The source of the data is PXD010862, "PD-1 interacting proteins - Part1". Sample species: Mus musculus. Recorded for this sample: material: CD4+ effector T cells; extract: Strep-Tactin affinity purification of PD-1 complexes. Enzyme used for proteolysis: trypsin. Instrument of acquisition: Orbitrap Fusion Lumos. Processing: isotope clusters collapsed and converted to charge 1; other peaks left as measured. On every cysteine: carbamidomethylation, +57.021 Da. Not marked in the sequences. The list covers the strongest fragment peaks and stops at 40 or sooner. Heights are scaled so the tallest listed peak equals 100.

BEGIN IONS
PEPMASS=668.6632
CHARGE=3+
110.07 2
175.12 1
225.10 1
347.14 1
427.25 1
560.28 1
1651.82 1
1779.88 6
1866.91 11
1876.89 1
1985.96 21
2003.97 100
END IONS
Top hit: HSQAVEELADQLEQTKR + a sodium ion in place of a proton (+21.982 Da) (site open), possible
Fragment matches:
110.07 → imm(H)
175.12 → y1
225.10 → b2
1651.82 → y14
1779.88 → y15
1866.91 → y16
2003.97 → p